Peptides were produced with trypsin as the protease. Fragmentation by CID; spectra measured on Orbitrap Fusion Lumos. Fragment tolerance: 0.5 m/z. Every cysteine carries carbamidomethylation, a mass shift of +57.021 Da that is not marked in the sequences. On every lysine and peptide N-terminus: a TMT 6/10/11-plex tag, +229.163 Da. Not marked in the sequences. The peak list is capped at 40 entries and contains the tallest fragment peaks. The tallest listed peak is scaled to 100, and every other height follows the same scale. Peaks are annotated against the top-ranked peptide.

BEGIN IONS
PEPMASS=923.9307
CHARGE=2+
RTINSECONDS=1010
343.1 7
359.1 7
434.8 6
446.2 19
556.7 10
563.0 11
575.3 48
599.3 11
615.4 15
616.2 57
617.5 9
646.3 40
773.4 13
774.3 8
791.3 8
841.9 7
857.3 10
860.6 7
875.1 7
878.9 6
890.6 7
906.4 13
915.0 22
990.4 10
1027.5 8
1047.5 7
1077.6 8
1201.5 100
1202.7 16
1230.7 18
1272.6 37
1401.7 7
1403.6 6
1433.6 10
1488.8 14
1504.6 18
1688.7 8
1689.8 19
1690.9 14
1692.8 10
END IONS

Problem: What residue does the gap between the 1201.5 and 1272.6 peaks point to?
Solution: The spacing of 71.1 matches alanine (A), whose residue mass is 71.0.

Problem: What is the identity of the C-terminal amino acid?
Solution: R (arginine).

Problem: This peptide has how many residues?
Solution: It contains 18 residues.

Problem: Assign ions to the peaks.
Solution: 1201.5 y14, 575.3 b3, 646.3 b4, 1272.6 y15, 915.0 parent-18^2, 446.2 b2, 1504.6 b15, 1202.7 y14 13C, 1488.8 y17, 773.4 y9, 599.3 y7, 990.4 y11, 1433.6 b14, 857.3 b7, 774.3 y9 13C, 1401.7 y16, 1047.5 y12, 359.1 b1, 343.1 y3

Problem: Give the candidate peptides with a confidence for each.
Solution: ESEAPGGGCSSGGAAPAR 0.99

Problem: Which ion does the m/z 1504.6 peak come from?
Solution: The signal at m/z 1504.6 corresponds to b15, namely the first 15 residues (ESEAPGGGCSSGGAA), charge 1+.

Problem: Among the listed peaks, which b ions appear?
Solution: b1, b2, b3, b4, b7, b14 and b15.

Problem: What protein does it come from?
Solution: Sodium- and chloride-dependent GABA transporter 3 (SLC6A11, P48066), residues 20 to 37.